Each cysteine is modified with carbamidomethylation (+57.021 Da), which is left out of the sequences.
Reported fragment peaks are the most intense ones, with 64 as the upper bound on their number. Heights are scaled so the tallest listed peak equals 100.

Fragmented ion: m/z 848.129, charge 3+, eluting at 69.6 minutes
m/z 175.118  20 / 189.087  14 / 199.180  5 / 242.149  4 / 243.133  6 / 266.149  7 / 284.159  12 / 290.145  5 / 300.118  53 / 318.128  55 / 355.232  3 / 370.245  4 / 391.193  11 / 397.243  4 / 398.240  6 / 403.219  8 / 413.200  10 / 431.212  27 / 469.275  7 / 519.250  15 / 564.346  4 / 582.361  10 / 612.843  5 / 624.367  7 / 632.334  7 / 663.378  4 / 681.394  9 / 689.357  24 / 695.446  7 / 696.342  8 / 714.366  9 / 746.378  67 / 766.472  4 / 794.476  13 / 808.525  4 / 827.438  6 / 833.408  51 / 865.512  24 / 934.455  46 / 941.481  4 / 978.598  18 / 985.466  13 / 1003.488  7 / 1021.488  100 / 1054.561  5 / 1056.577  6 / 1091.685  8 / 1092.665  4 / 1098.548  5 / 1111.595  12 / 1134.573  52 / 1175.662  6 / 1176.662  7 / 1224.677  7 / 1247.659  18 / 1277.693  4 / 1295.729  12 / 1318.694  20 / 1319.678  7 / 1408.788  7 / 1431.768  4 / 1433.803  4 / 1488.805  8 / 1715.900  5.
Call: STELPSVLGGLGIAIISTSGGLQTDR
Chance of being right: 99%
PTMs: none; Formula: C109H188N30O39; Share of listed intensity explained: 78%; Bonds covered: 21 of 25; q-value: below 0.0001; Species: Amycolatopsis mediterranei; Order not shown by the fragments: S1-T2, P5-V7
Annotated peaks: 175.118: y1, 290.145: y2, 391.193: y3, 519.250: y4, 632.334: y5, 689.357: y6, 746.378: y7, 833.408: y8, 934.455: y9, 1021.488: y10, 1134.573: y11, 1247.659: y12, 1318.694: y13, 1431.768: y14, 1488.805: y15, 1056.577: y22^2, 189.087: b2, 318.128: b3, 431.212: b4, 714.366: b7, 827.438: b8, 941.481: b10, 1111.595: b12, 1224.677: b13, 1295.729: b14, 1408.788: b15, 1003.488: y10-18, 300.118: b3-18, 413.200: b4-18, 1277.693: b14-18, 403.219: a4, 242.149: int LQ, 243.133: int EL, 266.149: int PSV-18, 284.159: int PSV, 355.232: int LGIA, 397.243: int LPSV

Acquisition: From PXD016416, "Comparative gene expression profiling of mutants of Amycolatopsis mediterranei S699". The sample derives from Amycolatopsis mediterranei S699. Conditions of this sample: material: cells. Enzyme: trypsin. Source instrument: Q Exactive.